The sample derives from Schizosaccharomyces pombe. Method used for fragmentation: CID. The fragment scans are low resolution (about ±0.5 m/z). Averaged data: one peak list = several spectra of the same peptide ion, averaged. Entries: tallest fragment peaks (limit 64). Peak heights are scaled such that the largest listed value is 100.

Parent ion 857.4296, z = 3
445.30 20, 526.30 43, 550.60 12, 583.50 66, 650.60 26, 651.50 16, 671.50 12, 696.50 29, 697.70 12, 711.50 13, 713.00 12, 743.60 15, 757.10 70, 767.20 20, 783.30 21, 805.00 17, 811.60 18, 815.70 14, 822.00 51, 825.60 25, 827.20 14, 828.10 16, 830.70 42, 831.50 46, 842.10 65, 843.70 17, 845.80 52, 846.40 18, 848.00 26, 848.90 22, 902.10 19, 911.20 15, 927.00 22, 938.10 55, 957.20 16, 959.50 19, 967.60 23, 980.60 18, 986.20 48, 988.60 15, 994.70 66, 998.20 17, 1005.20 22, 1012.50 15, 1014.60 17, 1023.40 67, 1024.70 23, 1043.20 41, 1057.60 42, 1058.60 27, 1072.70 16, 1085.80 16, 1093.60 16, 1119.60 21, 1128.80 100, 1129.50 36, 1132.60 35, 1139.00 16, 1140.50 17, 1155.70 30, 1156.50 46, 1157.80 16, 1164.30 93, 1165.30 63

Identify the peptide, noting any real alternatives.
#1 FM(+15.99)AQQEIGHIELVTNM(+15.99)LGPNAPK 0.99

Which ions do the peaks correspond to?
526.30 (y5), 583.50 (y6), 696.50 (y7), 1157.80 (y11), 1139.00 (y21 2+), 938.10 (b16 2+), 994.70 (b17 2+), 1023.40 (b18 2+), 1128.80 (b20 2+), 1164.30 (b21 2+), 1119.60 (b20-H2O 2+), 757.10 (y14 2+ or b13 2+), 825.60 (y15 2+ or y8-H2O), 1058.60 (y10 or b9)